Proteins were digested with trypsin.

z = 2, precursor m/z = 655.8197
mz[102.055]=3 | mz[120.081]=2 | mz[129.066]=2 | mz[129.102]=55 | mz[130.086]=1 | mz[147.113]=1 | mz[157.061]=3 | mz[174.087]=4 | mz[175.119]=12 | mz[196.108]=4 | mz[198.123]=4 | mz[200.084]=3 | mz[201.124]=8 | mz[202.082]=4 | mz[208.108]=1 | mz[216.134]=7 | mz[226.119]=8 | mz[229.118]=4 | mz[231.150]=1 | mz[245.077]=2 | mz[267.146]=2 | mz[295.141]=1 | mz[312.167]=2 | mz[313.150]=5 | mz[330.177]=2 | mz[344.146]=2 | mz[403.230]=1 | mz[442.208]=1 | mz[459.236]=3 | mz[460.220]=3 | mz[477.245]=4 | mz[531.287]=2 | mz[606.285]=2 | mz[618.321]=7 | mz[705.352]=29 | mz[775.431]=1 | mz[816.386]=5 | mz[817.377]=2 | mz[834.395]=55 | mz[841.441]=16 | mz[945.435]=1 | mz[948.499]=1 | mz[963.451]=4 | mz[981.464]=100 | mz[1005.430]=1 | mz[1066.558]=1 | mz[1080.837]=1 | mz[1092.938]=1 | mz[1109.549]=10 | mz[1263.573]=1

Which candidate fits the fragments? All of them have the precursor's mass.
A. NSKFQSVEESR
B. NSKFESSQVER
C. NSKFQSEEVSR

Answer: B (NSKFESSQVER).

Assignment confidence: near certain
Fragment assignments: immonium E 102.055, immonium F 120.081, a2 174.087, y1 175.119, int SK-H2O 198.123, int VE-CO 201.124, b2 202.082, int SK 216.134, int VE 229.118, b3-H2O 312.167, b3-NH3 313.150, b3 330.177, y3 403.230, b4-H2O 459.236, b4-NH3 460.220, b4 477.245, y4 531.287, b5 606.285, y5 618.321, y6 705.352, y7-H2O 816.386, y7 834.395, y8-H2O 963.451, y8 981.464, y9 1109.549